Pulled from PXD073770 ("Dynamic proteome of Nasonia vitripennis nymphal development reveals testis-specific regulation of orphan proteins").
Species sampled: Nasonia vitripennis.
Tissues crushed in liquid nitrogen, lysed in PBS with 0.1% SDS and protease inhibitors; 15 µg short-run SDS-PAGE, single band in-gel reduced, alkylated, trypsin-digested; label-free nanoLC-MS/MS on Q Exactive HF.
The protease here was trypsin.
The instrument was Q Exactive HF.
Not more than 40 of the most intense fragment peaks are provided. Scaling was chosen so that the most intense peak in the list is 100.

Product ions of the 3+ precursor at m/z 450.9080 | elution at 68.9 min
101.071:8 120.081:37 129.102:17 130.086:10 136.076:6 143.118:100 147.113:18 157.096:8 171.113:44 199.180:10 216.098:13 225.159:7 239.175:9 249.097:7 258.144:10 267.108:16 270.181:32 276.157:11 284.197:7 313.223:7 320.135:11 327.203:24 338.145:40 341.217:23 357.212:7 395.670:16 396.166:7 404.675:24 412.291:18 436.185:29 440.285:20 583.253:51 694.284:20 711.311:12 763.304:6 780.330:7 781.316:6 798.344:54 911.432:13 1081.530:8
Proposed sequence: AVVGLISQFC(+57.02)EK 99%
Calculated monoisotopic mass: 1349.7013 Da
Matched intensity: 75%
Bonds covered: 10 of 11
Species: Nasonia vitripennis
Order not fixed by the main ion series: A1-V2
Identified fragments:
101.071  immonium Q
120.081  immonium F
129.102  y1-18
130.086  y1-17
143.118  a2
147.113  y1
157.096  internal VG
171.113  b2
216.098  internal SQ
258.144  y2-18
270.181  b3
276.157  y2
284.197  internal GLI
327.203  b4
412.291  a5
436.185  y3
440.285  b5
583.253  y4
694.284  y5-17
711.311  y5
780.330  y6-18
781.316  y6-17
798.344  y6
911.432  y7
1081.530  y9